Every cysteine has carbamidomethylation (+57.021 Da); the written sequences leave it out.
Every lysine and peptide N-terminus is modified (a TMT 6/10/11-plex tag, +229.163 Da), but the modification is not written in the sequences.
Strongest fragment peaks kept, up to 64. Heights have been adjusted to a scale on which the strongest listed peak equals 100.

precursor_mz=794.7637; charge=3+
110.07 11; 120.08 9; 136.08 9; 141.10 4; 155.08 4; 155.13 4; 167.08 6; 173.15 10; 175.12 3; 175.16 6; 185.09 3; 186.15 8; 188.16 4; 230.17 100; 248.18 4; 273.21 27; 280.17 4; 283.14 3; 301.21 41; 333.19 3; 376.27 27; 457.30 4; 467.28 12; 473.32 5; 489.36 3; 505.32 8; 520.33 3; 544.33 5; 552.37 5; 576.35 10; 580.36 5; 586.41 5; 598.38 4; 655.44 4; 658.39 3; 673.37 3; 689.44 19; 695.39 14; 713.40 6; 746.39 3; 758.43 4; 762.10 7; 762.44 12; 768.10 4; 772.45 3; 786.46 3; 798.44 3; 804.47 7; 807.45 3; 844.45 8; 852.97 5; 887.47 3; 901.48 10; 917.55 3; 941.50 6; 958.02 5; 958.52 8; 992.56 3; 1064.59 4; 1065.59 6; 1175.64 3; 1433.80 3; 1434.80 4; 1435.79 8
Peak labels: 376.27 y1 +K | 505.32 y2 +E | 576.35 y3 +A | 689.44 y4 +L | 804.47 y5 +D | 917.55 y6 +L | 1175.64 y8 +EE | 852.97 y11^2+ +DGK | 301.21 b1 +A | 280.17 y3-NH3^2+ | 786.46 y5-H2O | 758.43 y9-NH3^2+ | 844.45 y11-NH3^2+ | 992.56 y14-H3PO4^2+ | 467.28 b3-H3PO4 | 580.36 b4-H3PO4 | 695.39 b5-H3PO4 | 798.44 b11-H3PO4^2+ | 273.21 a1 | 762.10 precursor-H3PO4^3+ | 544.33 internal GKE | 673.37 internal GKEE | 230.17 cleaved tag | 762.44 precursor-H3PO4^3+ M+1
What it could be:
- APS[+79.9663]IDGKEELDLAEK | 0.99
Modified residues: phosphorylation on S3; Formula: C93[13C]12H176N20[15N]3O36P; Monoisotopic mass: 2381.2700 Da; Cleavages seen: 9 of 14; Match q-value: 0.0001; Protein's organism: Homo sapiens

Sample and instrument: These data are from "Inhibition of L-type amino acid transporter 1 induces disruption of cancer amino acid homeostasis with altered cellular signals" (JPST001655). Species: Homo sapiens. Experimental condition: material: biliary tract cancer cells; strain: KKU-100; time: 15 min; extract: Fe(III)-IMAC phosphopeptide enrichment. The enzyme used for digestion was trypsin. Instrument: Q Exactive.